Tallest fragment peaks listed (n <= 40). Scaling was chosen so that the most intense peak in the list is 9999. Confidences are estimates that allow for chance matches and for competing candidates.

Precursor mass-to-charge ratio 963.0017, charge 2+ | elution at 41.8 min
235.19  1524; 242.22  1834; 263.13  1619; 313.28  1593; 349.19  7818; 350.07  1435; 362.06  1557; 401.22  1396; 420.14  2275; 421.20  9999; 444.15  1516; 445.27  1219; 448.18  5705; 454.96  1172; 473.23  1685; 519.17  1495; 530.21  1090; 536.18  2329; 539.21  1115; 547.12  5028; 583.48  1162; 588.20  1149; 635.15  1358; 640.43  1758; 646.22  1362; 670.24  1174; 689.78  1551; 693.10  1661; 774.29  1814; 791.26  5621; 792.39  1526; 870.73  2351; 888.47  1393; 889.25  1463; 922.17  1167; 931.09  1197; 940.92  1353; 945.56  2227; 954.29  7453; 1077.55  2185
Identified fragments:
y3: 421.20
y4: 536.18
y6: 791.26
y10++: 583.48
y11++: 640.43
y12++: 689.78
y15++: 870.73
b3: 349.19
b4: 448.18
b5: 547.12
b6: 646.22
y6-NH3: 774.29
y7-H2O: 888.47
y9-NH3: 1077.55
b5-NH3: 530.21
a4: 420.14
a5 or y4-NH3: 519.17
precursor-H2O++: 954.29
b3 isotope: 350.07
y6 isotope: 792.39
First choice: GQYVVVNASTDVRDFVR [firm, 99%]
Modifications: none | Formula: C84H133N25O27 | Monoisotopic mass: 1923.9803 Da | Mass error: +4.5 ppm | Matched intensity: 69% | Protein match: Aminopeptidase AmpS (ampS, P39762) | Protein positions: 25-41 | Taxon: Bacillus subtilis | Order not fixed by the main ion series: G1-Q2, A8-D11, V12-R13, F15-R17

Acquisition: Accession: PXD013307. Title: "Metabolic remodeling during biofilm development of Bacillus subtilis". The specimen is from Bacillus subtilis subsp. subtilis NCIB 3610 = ATCC 6051 = DSM 10. Sample conditions: strain: NCIB 3610; material: pellicle biofilm cells; time: 28 h. Proteolytic enzyme: trypsin. Fragmentation | HCD. Fragment masses are of low resolution, good to about 0.5 m/z.